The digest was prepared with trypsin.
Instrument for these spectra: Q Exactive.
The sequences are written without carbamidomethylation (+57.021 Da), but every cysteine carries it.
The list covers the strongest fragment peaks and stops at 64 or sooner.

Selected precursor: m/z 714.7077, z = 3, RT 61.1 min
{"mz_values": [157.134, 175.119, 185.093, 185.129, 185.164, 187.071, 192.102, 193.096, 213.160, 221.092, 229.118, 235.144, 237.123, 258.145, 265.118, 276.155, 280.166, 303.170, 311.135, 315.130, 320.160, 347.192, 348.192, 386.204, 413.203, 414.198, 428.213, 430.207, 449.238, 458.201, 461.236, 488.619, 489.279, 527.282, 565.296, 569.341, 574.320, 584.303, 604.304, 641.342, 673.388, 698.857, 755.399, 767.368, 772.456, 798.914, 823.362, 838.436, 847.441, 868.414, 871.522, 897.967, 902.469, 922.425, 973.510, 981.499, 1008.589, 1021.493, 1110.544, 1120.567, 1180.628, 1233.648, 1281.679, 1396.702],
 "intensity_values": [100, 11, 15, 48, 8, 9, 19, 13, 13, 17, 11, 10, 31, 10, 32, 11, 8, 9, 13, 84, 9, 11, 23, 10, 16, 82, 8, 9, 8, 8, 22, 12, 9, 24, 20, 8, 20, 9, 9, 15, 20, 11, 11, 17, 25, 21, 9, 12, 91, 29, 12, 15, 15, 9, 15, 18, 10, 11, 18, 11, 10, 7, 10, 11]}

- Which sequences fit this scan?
  AIYTPSIDTGDHVVVINAEK
Match confidence: 0.99
Not ruled out: none

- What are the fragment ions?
  a2: 157.134
y16++: 847.441
NAE internal: 315.130
b2: 185.129
YT internal: 265.118
YT-CO internal: 237.123
y7: 772.456
b3: 348.192
y4: 461.236
y15++: 798.914
y6: 673.388
y5: 574.320
PSID internal: 413.203
y17++: 897.967
PS internal: 185.093
y12++: 641.342
VI internal: 213.160
y16-H2O++: 838.436
y8: 871.522
y13++: 698.857
y14++: 755.399
y3: 347.192
y13: 1396.702
y2: 276.155
ID internal: 229.118
y9: 1008.589
y2-H2O: 258.145
y11: 1180.628
y12: 1281.679
VI-CO internal: 185.164
INAE internal: 428.213
b4: 449.238
Probable second peptide in the scan: GYVELTYDLSNR (2+, m/z 715.35): y1 175.119, b2 221.092, b3 320.160, y4 489.279, y5 604.304, y6 767.368, y7 868.414, y8 981.499, y9 1110.544